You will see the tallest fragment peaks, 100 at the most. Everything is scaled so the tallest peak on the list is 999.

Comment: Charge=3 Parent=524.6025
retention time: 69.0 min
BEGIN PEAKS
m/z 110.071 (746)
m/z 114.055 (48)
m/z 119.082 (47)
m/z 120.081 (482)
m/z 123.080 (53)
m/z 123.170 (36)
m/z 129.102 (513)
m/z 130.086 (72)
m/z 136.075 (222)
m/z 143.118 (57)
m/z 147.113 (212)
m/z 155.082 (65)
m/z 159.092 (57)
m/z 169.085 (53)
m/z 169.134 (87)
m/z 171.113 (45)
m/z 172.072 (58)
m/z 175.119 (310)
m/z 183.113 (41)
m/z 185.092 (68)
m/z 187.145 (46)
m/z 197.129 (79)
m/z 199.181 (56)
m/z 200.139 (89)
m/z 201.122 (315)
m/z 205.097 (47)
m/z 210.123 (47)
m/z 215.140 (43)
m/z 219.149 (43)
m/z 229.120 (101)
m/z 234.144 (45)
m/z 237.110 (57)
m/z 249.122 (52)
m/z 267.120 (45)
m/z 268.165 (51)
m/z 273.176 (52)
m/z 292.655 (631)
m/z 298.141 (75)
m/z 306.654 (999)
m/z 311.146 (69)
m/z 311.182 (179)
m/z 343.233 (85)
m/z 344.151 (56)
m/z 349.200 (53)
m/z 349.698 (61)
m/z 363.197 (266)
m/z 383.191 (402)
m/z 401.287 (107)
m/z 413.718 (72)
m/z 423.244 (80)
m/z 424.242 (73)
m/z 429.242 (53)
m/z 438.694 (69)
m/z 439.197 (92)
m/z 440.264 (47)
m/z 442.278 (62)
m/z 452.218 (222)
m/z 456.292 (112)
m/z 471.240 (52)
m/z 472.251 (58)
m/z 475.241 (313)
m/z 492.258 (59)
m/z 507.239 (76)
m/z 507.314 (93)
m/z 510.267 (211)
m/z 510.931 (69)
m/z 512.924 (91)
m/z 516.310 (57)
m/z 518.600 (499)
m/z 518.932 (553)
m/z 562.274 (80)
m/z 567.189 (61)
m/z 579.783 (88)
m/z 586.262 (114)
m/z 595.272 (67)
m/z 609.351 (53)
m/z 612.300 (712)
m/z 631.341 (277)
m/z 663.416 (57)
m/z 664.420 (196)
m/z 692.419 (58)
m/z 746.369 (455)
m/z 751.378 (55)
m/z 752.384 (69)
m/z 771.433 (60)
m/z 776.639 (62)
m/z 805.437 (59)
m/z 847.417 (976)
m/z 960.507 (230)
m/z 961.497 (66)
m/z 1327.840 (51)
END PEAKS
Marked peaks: 175.119 (y1+) | 401.287 (y3+) | 516.310 (y4+) | 631.341 (y5+) | 746.369 (y6+) | 847.417 (y7+) | 960.507 (y8+) | 475.241 (b3+) | 612.300 (b4+) | 306.654 (b4++) | 363.197 (b5++) | 413.718 (b6++) | 586.262 (b9++) | 311.146 (b2-NH3+) | 229.120 (b3-H2O++) | 595.272 (b4-NH3+) | 298.141 (b4-NH3++) | 518.600 (precursor-H2O+++) | 518.932 (precursor-NH3+++) | 187.145 (int LT-CO) | 197.129 (int LT-H2O) | 215.140 (int LT) | 110.071 (H immonium) | 120.081 (F immonium)
Candidate: (carb)-RQFHLTDDDLLR (almost certain)
Precursor error: +0.3 ppm; Bond coverage: 8 of 11; From protein: 1,4-alpha-glucan-branching enzyme (GBE1, Q04446); Location: 565-576; Species: Homo sapiens

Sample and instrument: The sample was taken from Homo sapiens. Sample details: strain: U2OS; treatment: untreated; time: 0 h; extract: His10-SUMO-2 conjugate purification (denaturing). enzyme=trypsin. Fragmentation was done with HCD.